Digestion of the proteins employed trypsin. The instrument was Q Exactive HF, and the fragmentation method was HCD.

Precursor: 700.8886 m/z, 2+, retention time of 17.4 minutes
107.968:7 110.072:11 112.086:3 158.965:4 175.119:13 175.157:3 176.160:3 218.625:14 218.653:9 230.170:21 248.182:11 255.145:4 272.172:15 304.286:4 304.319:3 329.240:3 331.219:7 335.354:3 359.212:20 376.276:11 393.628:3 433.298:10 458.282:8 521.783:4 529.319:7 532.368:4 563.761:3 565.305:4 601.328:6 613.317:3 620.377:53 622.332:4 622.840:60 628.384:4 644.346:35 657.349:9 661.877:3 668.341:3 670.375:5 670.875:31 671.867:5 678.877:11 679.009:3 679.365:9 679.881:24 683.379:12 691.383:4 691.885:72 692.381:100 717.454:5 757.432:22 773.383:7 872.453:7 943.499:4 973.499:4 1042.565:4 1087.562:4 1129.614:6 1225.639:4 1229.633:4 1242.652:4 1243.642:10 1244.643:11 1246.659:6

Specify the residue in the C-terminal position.
Arginine, written R.

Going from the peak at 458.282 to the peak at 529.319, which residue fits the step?
The separation is 71.037, consistent with alanine (A) at residue mass 71.037.

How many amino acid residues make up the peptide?
A total of 10 residues.

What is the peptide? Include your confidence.
[TMT6plex]-EVADEVTRPR (prob. 99%)

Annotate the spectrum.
[(112.086, "R-NH3 immonium"), (175.119, "y1"), (230.170, "cleaved tag"), (255.145, "y2-NH3"), (272.172, "y2"), (331.219, "a1"), (359.212, "b1"), (458.282, "b2"), (521.783, "y9++"), (529.319, "b3"), (565.305, "b8++"), (628.384, "y5"), (644.346, "b4"), (691.885, "precursor-H2O++"), (692.381, "precursor-NH3++"), (757.432, "y6"), (773.383, "b5"), (872.453, "b6"), (943.499, "y8"), (973.499, "b7"), (1042.565, "y9"), (1129.614, "b8")]

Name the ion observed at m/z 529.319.
m/z 529.319 is identified as b3, representing the first 3 residues (EVA), charge 1+.